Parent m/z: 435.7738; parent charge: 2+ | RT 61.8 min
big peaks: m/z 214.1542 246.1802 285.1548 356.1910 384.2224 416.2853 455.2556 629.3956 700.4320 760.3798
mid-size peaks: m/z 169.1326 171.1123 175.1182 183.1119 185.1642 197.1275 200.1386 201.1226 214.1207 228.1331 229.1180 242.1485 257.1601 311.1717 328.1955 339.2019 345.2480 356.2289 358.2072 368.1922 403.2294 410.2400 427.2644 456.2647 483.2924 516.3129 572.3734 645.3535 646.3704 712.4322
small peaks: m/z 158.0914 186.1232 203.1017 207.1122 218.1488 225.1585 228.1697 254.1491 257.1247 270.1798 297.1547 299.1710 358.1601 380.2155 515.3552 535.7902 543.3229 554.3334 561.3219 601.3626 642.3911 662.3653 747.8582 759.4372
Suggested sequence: (+57.02)-LAGGVAVVK (90%)
Mods: carbamidomethylation on the N-terminus
Mass error: -0.5 ppm
Measured neutral mass: 869.533 Da
Residues the ladder does not order: V8-K9
Peak labels: 629.3956 is y7, 214.1542 is a2, 700.4320 is y8, 285.1548 is int. AGGV, 356.1910 is b4, 246.1802 is y2, 455.2556 is b5, 416.2853 is y4, 427.2644 is a5, 345.2480 is y3, 242.1485 is b2, 328.1955 is a4, 171.1123 is b1, 228.1331 is int. GVA, 572.3734 is y6, 270.1798 is int. VAV, 228.1697 is y2-H2O, 515.3552 is y5, 299.1710 is b3

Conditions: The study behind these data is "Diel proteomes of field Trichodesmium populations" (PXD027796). Experimental condition: organism: Trichodesmium; material: colonies of mixed morphology; setting: open ocean surface, subtropical Atlantic; extract: SDS protein extract, tryptic digest. The protease here was trypsin. Spectra from Q Exactive HF.